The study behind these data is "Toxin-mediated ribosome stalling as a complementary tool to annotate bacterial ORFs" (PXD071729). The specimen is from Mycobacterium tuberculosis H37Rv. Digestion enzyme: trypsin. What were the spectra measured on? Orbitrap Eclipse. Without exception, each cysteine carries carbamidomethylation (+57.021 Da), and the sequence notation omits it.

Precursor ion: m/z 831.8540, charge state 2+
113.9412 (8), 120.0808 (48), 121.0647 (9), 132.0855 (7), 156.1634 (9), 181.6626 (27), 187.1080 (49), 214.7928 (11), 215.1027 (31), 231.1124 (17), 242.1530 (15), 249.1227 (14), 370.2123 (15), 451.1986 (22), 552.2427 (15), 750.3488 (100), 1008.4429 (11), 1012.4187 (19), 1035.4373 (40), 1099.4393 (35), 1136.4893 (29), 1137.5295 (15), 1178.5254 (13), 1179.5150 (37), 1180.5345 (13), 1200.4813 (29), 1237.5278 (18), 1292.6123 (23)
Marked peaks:
Imm-F: 120.0808
a2: 187.1080
b2: 215.1027
int(FT-H2O): 231.1124
int(FT): 249.1227
y4: 451.1986
y5: 552.2427
y7: 750.3488
y9: 1012.4187
y10-CH4SO: 1035.4373
y10: 1099.4393
y11-CH4SO: 1136.4893
y11: 1200.4813
Proposed peptide: DVFTTSDM[Oxidation]PTTCGSK
Confidence: 99%
Modifications: oxidation on M8; Monoisotopic mass: 1661.6913 Da; Mass error: +1.3 ppm; Share of listed intensity explained: 66%; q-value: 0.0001; Observed mass: 1661.693 Da